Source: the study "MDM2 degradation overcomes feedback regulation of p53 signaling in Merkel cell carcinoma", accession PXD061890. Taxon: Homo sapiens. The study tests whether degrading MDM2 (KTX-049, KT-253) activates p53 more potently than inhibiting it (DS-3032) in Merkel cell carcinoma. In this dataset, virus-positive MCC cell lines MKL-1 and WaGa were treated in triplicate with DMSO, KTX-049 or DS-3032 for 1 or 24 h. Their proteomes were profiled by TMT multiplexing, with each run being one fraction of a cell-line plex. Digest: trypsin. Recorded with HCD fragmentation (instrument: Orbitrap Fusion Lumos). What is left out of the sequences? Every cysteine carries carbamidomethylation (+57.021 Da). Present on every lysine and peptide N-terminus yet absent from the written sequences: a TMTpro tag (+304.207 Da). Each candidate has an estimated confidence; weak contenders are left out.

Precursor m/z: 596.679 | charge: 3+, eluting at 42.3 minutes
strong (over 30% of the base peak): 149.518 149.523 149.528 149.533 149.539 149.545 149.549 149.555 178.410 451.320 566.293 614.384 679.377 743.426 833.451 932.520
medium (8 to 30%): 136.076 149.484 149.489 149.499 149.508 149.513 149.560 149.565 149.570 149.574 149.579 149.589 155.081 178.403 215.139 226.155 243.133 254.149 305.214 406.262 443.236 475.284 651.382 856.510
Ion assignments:
mz,ion
136.08,Y immonium
155.08,internal-PG
215.14,internal-IE-CO
243.13,internal-IE
254.15,internal-PGV
305.21,intact tag
406.26,b1
451.32,y1
566.29,b2
614.38,y2
651.38,a3
679.38,b3
743.43,y3
833.45,b5
856.51,y4
932.52,b6
Candidate peptides:
  TCIPGVIEYK: 99%
Modified residues: only the fixed ones | Backbone bonds with an ion: 8 of 9 | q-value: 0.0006 | Protein match: Developmentally-regulated GTP-binding protein 2 (DRG2, P55039) | Protein positions: 98-107 | Order not shown by the fragments: P4-G5